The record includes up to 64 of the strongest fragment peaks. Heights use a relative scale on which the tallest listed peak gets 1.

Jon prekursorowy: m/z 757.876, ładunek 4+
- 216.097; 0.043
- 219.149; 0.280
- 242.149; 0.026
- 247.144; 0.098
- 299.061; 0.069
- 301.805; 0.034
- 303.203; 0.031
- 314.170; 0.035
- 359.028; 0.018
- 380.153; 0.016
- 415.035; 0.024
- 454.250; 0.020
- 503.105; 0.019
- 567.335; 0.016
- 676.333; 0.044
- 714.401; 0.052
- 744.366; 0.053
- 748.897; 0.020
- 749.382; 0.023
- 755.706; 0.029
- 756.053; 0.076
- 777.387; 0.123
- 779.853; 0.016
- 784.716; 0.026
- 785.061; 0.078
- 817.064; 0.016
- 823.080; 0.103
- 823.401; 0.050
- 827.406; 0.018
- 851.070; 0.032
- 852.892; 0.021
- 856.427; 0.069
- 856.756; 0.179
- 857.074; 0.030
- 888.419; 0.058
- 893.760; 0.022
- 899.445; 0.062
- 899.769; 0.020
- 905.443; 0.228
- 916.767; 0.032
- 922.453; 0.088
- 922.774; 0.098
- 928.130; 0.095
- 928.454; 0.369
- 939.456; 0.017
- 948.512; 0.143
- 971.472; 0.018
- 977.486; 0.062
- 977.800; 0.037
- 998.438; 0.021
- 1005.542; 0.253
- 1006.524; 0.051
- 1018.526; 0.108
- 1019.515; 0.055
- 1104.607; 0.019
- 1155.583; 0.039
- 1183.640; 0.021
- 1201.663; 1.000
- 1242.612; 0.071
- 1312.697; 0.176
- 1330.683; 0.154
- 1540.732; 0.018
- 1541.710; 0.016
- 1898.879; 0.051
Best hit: VFSQTNSPLRPGSVSNDSHLQTNSASAAR - very strong, 99%
Modifications: none | Calculated mass: 3027.4758 Da | Share of listed intensity explained: 41% | Backbone bonds with an ion: 14 of 28 | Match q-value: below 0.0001 | Species: Sordaria macrospora | Observed mass: 3027.475 Da
Fragment annotation:
- 216.097; 0.043 <n/a>
- 219.149; 0.280 <a2>
- 242.149; 0.026 <n/a>
- 247.144; 0.098 <b2>
- 299.061; 0.069 <n/a>
- 301.805; 0.034 <n/a>
- 303.203; 0.031 <n/a>
- 314.170; 0.035 <n/a>
- 359.028; 0.018 <n/a>
- 380.153; 0.016 <n/a>
- 415.035; 0.024 <n/a>
- 454.250; 0.020 <n/a>
- 503.105; 0.019 <n/a>
- 567.335; 0.016 <n/a>
- 676.333; 0.044 <y7>
- 714.401; 0.052 <n/a>
- 744.366; 0.053 <n/a>
- 748.897; 0.020 <n/a>
- 749.382; 0.023 <n/a>
- 755.706; 0.029 <y22^3>
- 756.053; 0.076 <n/a>
- 777.387; 0.123 <y8>
- 779.853; 0.016 <y15^2>
- 784.716; 0.026 <y23^3>
- 785.061; 0.078 <b22^3>
- 817.064; 0.016 <n/a>
- 823.080; 0.103 <b23^3>
- 823.401; 0.050 <n/a>
- 827.406; 0.018 <b16-H2O^2>
- 851.070; 0.032 <n/a>
- 852.892; 0.021 <n/a>
- 856.427; 0.069 <y25^3>
- 856.756; 0.179 <y25^3 M+1>
- 857.074; 0.030 <n/a>
- 888.419; 0.058 <y9-NH3>
- 893.760; 0.022 <n/a>
- 899.445; 0.062 <n/a>
- 899.769; 0.020 <n/a>
- 905.443; 0.228 <y9>
- 916.767; 0.032 <n/a>
- 922.453; 0.088 <n/a>
- 922.774; 0.098 <n/a>
- 928.130; 0.095 <y27^3>
- 928.454; 0.369 <b27^3>
- 939.456; 0.017 <n/a>
- 948.512; 0.143 <n/a>
- 971.472; 0.018 <n/a>
- 977.486; 0.062 <n/a>
- 977.800; 0.037 <n/a>
- 998.438; 0.021 <n/a>
- 1005.542; 0.253 <n/a>
- 1006.524; 0.051 <n/a>
- 1018.526; 0.108 <y10>
- 1019.515; 0.055 <n/a>
- 1104.607; 0.019 <n/a>
- 1155.583; 0.039 <y11>
- 1183.640; 0.021 <n/a>
- 1201.663; 1.000 <n/a>
- 1242.612; 0.071 <y12>
- 1312.697; 0.176 <n/a>
- 1330.683; 0.154 <n/a>
- 1540.732; 0.018 <y15-H2O>
- 1541.710; 0.016 <y15-NH3>
- 1898.879; 0.051 <y19>

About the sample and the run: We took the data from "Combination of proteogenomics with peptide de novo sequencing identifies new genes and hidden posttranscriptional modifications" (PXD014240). Material from Sordaria macrospora was analysed. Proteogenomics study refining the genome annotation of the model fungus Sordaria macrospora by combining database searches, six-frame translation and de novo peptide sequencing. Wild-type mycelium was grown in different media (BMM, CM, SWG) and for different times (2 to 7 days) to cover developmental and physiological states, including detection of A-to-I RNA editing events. Sample details: strain: R19027 (wild type); genotype: wild type; genome: PRJNA391581; material: mycelium; time: 7 days; medium: BMM liquid medium; method: trypsin digestion, pH 8. The protease used was trypsin.